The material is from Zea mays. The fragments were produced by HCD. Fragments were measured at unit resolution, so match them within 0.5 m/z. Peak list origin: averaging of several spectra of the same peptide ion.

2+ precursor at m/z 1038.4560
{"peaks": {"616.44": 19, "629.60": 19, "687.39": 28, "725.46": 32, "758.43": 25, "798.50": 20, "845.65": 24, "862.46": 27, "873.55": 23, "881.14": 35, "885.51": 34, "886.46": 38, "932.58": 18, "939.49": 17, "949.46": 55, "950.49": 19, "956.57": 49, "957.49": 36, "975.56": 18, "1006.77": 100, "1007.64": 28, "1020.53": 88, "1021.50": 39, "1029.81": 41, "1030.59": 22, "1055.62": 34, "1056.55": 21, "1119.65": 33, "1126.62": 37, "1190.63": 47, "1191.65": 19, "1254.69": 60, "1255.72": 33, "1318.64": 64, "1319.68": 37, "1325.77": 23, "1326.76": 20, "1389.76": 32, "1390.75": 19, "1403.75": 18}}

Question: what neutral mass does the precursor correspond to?
2074.897 Da, the result of (m/z minus 1.00728) times 2.

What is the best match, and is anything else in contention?
- DAEAGGDAAGAAVASHTSSM[+15.9949]QR (0.99)

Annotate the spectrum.
1020.53: y9; 1318.64: y13; 949.46: y8; 1190.63: y11; 1029.81: precursor-H2O++; 1021.50: y9 M+1; 886.46: b11; 1319.68: y13 M+1; 881.14: y19++; 1119.65: y10; 725.46: y6; 1389.76: y14; 687.39: b8; 862.46: y7; 758.43: b9; 845.65: y18++; 616.44: b7; 950.49: y8 M+1; 1191.65: y11 M+1; 1390.75: y14 M+1; 932.58: y8-NH3; 939.49: b12-H2O